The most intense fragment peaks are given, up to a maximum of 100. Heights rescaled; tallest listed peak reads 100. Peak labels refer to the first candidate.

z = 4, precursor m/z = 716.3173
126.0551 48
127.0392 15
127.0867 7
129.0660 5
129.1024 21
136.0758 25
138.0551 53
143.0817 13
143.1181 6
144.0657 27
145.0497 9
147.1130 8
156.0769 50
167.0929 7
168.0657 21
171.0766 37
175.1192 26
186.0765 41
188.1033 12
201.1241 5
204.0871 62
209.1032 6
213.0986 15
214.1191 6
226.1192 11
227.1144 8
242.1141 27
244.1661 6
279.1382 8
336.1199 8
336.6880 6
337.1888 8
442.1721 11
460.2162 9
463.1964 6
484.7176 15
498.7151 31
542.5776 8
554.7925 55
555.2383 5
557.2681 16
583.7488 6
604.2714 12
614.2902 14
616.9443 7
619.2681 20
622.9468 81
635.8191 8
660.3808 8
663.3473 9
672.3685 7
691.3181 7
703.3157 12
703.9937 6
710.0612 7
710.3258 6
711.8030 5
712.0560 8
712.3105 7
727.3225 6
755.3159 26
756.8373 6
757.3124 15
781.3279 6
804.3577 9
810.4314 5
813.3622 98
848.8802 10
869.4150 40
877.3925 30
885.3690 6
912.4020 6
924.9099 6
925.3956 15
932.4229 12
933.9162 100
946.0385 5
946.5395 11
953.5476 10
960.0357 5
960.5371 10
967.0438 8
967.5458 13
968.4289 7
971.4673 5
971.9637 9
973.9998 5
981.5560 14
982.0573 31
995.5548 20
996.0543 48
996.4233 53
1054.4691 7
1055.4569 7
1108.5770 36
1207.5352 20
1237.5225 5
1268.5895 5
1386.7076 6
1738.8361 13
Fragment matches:
129.0660  b2
175.1192  y1
242.1141  internal P[Oxidation]GA
279.1382  y5^2
460.2162  y4
463.1964  b10^2
498.7151  b11^2
542.5776  y16^3
555.2383  b12^2
557.2681  y5
583.7488  b13^2
614.2902  y6
619.2681  b14^2
622.9468  y19^3
691.3181  b8-CH4SO
703.3157  y22^3
712.0560  parent-NH3^4
712.3105  parent-NH3^4 13C
727.3225  a8
755.3159  b8
756.8373  y15^2
804.3577  y16-H2O^2
813.3622  y16^2
848.8802  y17^2
869.4150  y9
877.3925  y18^2
924.9099  y19-H2O^2
932.4229  b11-CH4SO
933.9162  y19^2
968.4289  a11
996.4233  b11
1054.4691  y22^2
1237.5225  b14
Interpretation: GADGM[Oxidation]HGLP[Oxidation]GAP[Oxidation]GAP[Oxidation]GERGEDGPTGPP[Oxidation]GDR, probability 40%

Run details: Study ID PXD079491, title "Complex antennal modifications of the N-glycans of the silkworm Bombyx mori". The analysed material came from Bombyx mori. The study characterises the N-glycome and N-glycoproteome of the silkworm Bombyx mori larvae and pupae, including virus-susceptible and virus-resistant strains, and finds glucuronylated and phosphorylcholine-modified glycans. The deposited run is a HILIC-enriched tryptic glycopeptide sample used to identify which proteins carry these glycans. Sample details: extract: HILIC glycopeptide enrichment, trypsin in-solution digest. Protease for the digest: trypsin. Tandem mass spectra were obtained on Q Exactive HF by means of HCD fragmentation.